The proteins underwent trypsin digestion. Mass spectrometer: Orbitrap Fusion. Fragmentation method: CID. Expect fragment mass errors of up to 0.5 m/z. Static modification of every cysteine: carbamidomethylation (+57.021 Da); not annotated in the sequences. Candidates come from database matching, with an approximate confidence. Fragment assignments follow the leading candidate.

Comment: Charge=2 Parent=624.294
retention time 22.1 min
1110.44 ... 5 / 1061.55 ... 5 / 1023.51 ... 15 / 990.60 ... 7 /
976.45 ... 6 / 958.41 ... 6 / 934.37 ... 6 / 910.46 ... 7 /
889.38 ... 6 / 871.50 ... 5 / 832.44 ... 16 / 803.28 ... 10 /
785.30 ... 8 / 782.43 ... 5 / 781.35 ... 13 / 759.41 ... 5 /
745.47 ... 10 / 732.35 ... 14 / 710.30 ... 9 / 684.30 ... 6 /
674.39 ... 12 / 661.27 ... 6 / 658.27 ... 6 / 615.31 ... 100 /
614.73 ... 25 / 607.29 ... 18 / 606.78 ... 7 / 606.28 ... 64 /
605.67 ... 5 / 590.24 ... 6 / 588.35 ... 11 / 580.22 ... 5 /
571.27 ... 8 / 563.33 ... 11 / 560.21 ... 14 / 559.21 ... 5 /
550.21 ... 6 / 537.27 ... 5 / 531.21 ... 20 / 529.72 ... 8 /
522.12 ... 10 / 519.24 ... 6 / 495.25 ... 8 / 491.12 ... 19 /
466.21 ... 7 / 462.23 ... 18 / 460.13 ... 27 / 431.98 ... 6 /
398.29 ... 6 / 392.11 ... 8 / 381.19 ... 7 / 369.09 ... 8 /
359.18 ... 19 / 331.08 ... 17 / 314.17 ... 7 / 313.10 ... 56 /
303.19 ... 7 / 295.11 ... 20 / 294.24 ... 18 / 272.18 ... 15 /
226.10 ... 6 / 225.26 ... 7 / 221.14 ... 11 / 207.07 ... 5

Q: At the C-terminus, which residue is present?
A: It is arginine (R).

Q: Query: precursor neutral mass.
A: A neutral mass of 1246.573 Da follows from (m/z − 1.00728) × 2.

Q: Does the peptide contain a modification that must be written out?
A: None.

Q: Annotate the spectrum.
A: 272.18: y2+ +PR | 359.18: y3+ +S | 559.21: y5+ +EA | 674.39: y6+ +D | 745.47: y7+ +A | 832.44: y8+ +S | 990.60: y10+ +GT | 1061.55: y11+ +A | 531.21: y11++ | 889.38: b10+ | 976.45: b11+ +S | 398.29: b5-H2O+ | 871.50: b10-H2O+ | 958.41: b11-H2O+ | 615.31: parent-H2O++

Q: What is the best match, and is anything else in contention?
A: SVAGTSADEASPR
Probability correct: 0.99